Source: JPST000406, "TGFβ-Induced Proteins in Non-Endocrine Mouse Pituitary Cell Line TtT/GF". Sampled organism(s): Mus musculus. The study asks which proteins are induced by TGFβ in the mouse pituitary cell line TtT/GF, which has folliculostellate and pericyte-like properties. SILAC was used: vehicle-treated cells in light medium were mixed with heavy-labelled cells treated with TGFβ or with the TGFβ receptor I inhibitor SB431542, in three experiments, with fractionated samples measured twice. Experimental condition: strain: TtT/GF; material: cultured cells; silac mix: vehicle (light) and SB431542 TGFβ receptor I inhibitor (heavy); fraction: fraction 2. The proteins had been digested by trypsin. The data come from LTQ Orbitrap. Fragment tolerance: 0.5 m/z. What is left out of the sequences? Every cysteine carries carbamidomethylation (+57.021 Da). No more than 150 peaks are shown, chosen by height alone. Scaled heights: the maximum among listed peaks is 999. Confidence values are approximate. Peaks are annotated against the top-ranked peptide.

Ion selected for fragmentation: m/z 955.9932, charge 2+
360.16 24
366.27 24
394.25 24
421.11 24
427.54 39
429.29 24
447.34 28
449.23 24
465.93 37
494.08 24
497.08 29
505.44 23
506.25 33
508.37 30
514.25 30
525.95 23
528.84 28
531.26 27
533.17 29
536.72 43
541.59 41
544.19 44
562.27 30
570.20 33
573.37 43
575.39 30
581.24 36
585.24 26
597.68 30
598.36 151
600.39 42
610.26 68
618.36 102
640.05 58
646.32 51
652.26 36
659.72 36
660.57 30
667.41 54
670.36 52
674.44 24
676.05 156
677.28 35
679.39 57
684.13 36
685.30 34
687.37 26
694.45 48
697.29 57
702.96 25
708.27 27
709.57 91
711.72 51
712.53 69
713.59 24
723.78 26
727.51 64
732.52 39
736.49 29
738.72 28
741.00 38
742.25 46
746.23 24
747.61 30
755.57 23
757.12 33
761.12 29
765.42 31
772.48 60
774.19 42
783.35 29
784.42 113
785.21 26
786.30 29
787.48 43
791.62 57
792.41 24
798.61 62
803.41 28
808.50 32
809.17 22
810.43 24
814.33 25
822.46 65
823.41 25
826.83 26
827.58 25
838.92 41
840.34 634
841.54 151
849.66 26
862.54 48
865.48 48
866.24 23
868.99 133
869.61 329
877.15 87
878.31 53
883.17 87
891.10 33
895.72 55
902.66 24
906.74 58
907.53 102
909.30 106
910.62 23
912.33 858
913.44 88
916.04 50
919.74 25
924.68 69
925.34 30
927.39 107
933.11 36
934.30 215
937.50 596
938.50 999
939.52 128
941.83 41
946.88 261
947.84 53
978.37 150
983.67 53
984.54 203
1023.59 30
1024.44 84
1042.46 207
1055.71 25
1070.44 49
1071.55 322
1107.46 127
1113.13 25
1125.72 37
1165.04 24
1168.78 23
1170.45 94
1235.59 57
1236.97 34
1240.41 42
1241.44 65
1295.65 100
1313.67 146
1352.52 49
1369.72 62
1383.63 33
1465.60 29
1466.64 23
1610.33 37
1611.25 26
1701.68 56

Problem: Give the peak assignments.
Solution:
* 598.36 = y5
* 772.48 = y7
* 869.61 = y8
* 984.54 = y9
* 1071.55 = y10
* 1170.45 = y11
* 1369.72 = y13
* 670.36 = b6
* 840.34 = b8
* 927.39 = b9
* 1042.46 = b10
* 1313.67 = b13
* 1701.68 = b16
* 652.26 = b6-H2O
* 822.46 = b8-H2O
* 909.30 = b9-H2O
* 1024.44 = b10-H2O
* 1295.65 = b13-H2O
* 514.25 = a5
* 946.88 = precursor-H2O^2
* 841.54 = b8 M+1

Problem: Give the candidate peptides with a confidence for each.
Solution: LSELVQAVSDPSSPQYGK[Label:13C(6)] (99%)

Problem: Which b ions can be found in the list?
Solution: b6, b8, b9, b10, b13 and b16.